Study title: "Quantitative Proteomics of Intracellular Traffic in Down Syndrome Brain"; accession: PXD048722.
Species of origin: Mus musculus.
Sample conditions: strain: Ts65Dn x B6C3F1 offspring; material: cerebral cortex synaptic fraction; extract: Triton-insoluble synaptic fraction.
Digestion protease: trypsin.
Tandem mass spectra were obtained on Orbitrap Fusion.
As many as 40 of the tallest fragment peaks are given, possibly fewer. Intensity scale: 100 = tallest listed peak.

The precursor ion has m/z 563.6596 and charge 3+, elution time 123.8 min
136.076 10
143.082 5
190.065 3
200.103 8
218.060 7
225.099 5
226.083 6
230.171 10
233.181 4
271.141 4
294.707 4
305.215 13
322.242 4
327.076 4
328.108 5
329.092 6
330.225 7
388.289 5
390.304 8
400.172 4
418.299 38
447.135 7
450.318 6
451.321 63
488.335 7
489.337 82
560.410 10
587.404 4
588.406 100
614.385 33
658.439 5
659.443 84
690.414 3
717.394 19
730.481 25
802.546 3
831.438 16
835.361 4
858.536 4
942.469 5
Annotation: 588.41 = b3, 659.44 = b4, 489.34 = b2, 451.32 = y1, 418.30 = b1, 614.39 = y2, 730.48 = b5, 717.39 = y3, 831.44 = y4, 305.22 = intact tag, 136.08 = Y immonium, 560.41 = a3, 200.10 = internal-AQ, 390.30 = a1, 218.06 = internal-NC, 942.47 = y5-NH3, 143.08 = internal-AA, 858.54 = b6, 271.14 = internal-AAQ, 190.07 = internal-NC-CO
Sequences that fit:
* [TMTpro]-IAVAAQNCYK[TMTpro] [99%]
Formula: C63[13C]14H127N15[15N]4O20S | Precursor mass error: -0.4 ppm | Share of listed intensity explained: 84% | Backbone bonds with an ion: 9 of 9 | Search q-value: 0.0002 | From protein: Triosephosphate isomerase (Tpi1, P17751) | Protein's organism: Mus musculus | Precursor neutral mass: 1687.957 Da